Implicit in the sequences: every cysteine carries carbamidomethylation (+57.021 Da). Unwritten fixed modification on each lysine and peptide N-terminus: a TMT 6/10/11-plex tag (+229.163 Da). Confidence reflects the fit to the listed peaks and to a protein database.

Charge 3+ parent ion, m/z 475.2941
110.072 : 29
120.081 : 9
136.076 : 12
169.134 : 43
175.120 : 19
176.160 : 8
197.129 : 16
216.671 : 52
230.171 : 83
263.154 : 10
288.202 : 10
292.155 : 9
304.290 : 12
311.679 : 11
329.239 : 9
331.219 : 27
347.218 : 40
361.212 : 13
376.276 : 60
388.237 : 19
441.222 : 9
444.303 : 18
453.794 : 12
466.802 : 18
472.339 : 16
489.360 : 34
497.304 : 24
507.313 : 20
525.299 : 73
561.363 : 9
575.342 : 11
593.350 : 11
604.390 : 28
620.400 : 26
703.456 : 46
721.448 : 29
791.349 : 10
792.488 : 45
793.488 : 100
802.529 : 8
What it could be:
1. ASHPVVDLK (0.99)
PTMs: only the fixed ones
Molecular formula: C59[13C]8H112N14[15N]2O17
Theoretical neutral mass: 1422.8600 Da
Error: +0.3 ppm
Organism: Rattus norvegicus
Measured neutral mass: 1422.860 Da
Order not fixed by the main ion series: A1-S2
Labelled peaks:
110.07  immonium H
230.17  tag ion
263.15  b3 2+
311.68  b4 2+
361.21  b5 2+
376.28  y1
388.24  b2
472.34  y2-NH3
489.36  y2
497.30  a3
525.30  b3
604.39  y3
703.46  y4
802.53  y5

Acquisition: Sample organism: Rattus norvegicus. Sample details: material: adenohypophysis; multiplexed conditions: negative control and GnRH (gonadorelin) treated. Protein digestion was performed with trypsin. These are HCD spectra acquired on Q Exactive HF.